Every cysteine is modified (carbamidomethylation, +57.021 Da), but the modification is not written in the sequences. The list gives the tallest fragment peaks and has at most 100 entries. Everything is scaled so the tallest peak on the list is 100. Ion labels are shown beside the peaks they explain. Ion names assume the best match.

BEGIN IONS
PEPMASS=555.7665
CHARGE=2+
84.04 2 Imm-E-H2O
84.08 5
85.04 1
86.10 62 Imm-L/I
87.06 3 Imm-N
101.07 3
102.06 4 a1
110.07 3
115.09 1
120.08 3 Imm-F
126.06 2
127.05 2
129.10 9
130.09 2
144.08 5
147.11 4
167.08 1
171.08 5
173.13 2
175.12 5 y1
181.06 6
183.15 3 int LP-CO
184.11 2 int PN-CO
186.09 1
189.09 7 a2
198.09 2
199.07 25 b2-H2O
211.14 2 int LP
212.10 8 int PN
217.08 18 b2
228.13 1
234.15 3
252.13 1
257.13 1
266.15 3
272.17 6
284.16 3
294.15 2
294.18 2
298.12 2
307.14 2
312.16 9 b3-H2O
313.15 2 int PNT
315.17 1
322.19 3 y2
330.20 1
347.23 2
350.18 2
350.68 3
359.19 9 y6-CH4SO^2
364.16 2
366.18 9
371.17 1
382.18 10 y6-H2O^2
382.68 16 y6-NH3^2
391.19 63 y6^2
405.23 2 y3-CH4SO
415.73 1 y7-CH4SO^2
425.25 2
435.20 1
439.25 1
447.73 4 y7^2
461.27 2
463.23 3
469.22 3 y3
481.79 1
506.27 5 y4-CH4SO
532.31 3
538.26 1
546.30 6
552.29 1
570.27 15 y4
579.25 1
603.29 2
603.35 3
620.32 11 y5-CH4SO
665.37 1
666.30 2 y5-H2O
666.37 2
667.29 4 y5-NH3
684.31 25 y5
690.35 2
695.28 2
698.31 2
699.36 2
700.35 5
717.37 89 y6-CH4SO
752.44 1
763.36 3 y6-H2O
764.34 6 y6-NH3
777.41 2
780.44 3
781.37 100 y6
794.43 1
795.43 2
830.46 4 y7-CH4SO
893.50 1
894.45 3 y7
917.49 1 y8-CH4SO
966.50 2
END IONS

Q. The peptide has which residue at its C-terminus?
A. It is arginine (R).

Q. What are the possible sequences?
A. ESLPNTM(ox)FR (confident, 99%)

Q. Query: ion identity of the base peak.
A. The ion at m/z 781.37 is y6, corresponding to the last 6 residues (PNTMFR), charge 1+.

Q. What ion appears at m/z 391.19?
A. Peak m/z 391.19 -> y6^2: the last 6 residues (PNTMFR), charge 2+.

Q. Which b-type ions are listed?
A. b2.